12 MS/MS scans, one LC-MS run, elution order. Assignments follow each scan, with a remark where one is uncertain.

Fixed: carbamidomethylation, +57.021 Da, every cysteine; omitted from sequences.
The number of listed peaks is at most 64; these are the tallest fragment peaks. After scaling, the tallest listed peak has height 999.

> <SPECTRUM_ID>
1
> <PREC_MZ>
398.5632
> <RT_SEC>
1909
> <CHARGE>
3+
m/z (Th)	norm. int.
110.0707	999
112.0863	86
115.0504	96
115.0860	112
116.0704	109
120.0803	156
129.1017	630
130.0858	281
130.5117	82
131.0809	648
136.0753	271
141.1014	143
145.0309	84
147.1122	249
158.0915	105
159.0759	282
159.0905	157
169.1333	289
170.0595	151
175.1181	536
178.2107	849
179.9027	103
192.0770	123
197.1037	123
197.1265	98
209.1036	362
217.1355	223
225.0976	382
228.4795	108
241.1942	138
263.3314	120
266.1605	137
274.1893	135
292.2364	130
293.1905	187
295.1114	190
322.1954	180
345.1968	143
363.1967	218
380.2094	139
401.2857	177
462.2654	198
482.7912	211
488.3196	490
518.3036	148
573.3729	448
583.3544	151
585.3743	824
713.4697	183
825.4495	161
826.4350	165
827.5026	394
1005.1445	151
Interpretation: unknown

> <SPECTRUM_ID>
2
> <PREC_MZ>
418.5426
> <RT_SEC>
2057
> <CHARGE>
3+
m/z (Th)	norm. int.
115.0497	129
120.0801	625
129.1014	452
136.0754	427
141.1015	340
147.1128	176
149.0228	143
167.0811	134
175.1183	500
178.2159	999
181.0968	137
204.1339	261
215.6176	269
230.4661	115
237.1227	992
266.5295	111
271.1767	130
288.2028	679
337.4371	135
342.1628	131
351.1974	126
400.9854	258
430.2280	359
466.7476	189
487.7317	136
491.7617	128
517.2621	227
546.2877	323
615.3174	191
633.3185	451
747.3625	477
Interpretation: TYK(gg)NSEELR
Assignment confidence: 90%
Interpreted peaks: 136.0754 [immonium Y] | 175.1183 [y(1)] | 237.1227 [a(2)] | 271.1767 [y(2)-NH3] | 288.2028 [y(2)] | 546.2877 [y(4)] | 633.3185 [y(5)] | 747.3625 [y(6)]

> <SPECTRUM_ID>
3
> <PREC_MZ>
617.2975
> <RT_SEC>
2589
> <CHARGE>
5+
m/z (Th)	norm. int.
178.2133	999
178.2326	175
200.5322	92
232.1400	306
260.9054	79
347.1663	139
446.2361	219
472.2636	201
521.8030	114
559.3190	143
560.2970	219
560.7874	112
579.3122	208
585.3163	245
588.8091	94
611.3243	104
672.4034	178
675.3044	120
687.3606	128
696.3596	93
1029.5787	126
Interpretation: no confident match

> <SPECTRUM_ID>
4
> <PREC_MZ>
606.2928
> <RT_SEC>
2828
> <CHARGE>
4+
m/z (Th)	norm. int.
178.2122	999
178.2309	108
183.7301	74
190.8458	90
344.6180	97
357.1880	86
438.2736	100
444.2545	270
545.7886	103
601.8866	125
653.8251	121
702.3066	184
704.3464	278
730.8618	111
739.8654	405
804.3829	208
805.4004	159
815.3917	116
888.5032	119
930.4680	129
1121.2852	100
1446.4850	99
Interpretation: none found

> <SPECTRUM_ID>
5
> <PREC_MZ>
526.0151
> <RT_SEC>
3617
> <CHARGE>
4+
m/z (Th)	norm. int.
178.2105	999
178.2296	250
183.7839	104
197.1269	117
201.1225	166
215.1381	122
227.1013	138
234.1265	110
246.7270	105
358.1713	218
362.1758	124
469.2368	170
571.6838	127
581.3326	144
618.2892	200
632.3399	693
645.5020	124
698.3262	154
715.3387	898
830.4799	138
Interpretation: no peptide assigned

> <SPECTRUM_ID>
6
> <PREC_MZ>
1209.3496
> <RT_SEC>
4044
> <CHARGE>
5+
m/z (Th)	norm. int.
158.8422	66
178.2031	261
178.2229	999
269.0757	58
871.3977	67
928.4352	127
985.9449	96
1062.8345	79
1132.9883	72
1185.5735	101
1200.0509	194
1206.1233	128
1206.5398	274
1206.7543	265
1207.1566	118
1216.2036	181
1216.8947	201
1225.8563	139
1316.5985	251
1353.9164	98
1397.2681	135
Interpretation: no reliable match

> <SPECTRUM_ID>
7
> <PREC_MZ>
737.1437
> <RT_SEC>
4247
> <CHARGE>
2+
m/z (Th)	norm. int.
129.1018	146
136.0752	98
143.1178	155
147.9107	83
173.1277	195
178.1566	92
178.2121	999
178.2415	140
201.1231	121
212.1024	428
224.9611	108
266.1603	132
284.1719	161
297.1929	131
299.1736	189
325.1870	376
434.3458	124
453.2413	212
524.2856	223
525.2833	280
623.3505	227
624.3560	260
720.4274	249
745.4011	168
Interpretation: no reliable match

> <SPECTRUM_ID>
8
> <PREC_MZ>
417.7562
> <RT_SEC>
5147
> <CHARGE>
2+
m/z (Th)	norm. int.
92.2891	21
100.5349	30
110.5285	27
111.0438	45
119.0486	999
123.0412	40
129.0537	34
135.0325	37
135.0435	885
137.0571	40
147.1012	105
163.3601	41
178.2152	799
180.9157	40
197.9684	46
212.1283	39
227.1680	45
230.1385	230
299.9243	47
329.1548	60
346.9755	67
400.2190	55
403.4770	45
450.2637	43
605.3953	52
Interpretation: none found

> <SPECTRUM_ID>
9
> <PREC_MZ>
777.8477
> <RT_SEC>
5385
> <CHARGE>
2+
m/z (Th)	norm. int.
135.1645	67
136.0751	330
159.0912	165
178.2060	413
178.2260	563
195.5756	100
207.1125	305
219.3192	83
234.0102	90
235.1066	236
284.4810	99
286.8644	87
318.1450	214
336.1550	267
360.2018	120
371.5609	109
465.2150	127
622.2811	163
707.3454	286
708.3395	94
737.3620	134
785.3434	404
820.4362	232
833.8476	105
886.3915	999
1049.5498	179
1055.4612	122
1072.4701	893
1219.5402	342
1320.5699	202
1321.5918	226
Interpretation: no reliable match

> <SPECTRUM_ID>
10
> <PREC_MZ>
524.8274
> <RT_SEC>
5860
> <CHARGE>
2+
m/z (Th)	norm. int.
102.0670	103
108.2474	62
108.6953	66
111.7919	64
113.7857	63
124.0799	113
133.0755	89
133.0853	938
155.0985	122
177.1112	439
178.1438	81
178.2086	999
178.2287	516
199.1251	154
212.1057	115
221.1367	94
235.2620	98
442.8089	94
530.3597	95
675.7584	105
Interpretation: no reliable match

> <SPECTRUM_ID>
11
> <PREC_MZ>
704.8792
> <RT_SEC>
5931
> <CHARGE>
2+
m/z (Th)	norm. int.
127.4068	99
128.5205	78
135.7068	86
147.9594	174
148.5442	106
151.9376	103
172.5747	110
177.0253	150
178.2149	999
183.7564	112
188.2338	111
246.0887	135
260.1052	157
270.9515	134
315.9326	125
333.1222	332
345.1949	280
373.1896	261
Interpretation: no confident match

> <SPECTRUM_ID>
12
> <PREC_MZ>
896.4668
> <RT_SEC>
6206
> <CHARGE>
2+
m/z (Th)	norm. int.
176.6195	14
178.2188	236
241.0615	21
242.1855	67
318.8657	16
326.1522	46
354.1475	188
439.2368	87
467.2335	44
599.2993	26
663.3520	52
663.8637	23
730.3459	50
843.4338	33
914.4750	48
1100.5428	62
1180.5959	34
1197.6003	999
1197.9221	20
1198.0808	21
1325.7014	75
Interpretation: no confident match

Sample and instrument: The specimen is from Homo sapiens. Experimental condition: strain: HEK293T; material: cells; genotype: mysterin ATPase mutant (K2426A/K2775A) overexpression; extract: K-ε-GG ubiquitin remnant peptide enrichment. Digest: trypsin. Measured on Orbitrap Fusion Lumos (HCD).